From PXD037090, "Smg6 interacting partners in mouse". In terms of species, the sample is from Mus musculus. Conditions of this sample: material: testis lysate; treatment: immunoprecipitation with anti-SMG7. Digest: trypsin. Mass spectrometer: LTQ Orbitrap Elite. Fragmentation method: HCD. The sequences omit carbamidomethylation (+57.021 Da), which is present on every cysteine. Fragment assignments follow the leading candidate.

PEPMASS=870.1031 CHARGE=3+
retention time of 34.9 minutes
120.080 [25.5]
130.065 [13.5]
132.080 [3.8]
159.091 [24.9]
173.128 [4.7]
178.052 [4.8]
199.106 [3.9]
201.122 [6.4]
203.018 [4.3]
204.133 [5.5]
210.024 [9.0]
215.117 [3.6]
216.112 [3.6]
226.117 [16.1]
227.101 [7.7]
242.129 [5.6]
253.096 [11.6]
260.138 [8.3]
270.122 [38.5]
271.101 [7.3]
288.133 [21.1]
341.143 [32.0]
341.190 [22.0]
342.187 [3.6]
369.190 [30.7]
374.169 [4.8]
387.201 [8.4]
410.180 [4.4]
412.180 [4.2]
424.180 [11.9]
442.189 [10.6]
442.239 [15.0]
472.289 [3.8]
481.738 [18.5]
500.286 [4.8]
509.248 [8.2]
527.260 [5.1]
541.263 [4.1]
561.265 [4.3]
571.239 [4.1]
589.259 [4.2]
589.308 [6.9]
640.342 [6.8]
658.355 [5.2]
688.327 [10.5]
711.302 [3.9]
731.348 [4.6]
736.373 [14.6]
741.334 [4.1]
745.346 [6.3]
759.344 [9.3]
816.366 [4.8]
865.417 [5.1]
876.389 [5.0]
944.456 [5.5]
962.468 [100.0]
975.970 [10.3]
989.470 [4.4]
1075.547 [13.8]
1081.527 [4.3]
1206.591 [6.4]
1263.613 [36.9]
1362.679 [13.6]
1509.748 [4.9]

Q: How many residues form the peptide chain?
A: It contains 23 residues.

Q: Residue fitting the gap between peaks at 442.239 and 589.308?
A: They sit 147.069 apart, and that matches phenylalanine (F) (residue mass 147.068).

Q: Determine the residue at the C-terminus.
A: Lysine [K].

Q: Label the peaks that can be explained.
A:
| m/z | ion |
|---|---|
| 204.133 | y2 |
| 341.190 | y3 |
| 442.239 | y4 |
| 589.308 | y5 |
| 736.373 | y6 |
| 865.417 | y7 |
| 962.468 | y8 |
| 481.738 | y8(2+) |
| 1075.547 | y9 |
| 1206.591 | y10 |
| 1263.613 | y11 |
| 1362.679 | y12 |
| 1509.748 | y13 |
| 975.970 | y17(2+) |
| 288.133 | b2 |
| 387.201 | b3 |
| 500.286 | b4 |
| 658.355 | b6 |
| 944.456 | y8-H2O |
| 270.122 | b2-H2O |
| 369.190 | b3-H2O |
| 640.342 | b6-H2O |
| 1081.527 | b10-H2O |
| 260.138 | a2 |
| 472.289 | a4 |
| 173.128 | int TV-CO |
| 199.106 | int PE-CO |
| 201.122 | int TV |
| 226.117 | int PQ |
| 227.101 | int PE |
| 341.143 | int PQD |
| 374.169 | int PEF |
| 412.180 | int APQD |
| 442.189 | int PQDT |
| 589.259 | int PQDTF |
| 688.327 | int PQDTFV |
| 759.344 | int PEFFTH |
| 120.080 | Imm-F |
| 159.091 | Imm-W |

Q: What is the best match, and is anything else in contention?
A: WTVLSAPQDTFVGMIPEFFTHGK 0.99

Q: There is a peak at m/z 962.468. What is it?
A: The peak at m/z 962.468 belongs to y8, i.e. the last 8 residues (PEFFTHGK), charge 1+.

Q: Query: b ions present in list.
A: b2, b3, b4 and b6.